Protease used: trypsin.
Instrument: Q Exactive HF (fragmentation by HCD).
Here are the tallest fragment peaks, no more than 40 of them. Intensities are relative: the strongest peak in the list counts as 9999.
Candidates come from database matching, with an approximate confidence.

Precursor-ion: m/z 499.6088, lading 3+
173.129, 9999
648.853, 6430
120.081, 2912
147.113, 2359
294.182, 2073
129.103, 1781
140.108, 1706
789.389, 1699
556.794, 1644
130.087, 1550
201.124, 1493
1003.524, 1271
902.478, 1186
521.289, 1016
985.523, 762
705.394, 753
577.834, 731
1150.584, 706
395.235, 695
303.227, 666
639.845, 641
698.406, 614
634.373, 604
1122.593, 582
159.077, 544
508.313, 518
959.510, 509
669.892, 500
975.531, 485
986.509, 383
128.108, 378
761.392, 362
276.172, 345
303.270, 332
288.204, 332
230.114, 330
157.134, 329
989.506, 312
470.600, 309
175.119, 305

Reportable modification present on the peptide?
Yes - propionylation on K3.

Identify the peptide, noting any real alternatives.
SLK(+56.03)DRGFELTFK (90%)

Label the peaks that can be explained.
| m/z | ion |
|---|---|
| 120.081 | imm(F) |
| 129.103 | y1-H2O |
| 130.087 | y1-NH3 |
| 147.113 | y1 |
| 173.129 | a2 |
| 201.124 | b2 |
| 276.172 | y2-H2O |
| 294.182 | y2 |
| 470.600 | y11(3+) |
| 508.313 | y4 |
| 556.794 | y9(2+) |
| 639.845 | y10-H2O(2+) |
| 648.853 | y10(2+) |
| 705.394 | y11(2+) |
| 989.506 | b8 |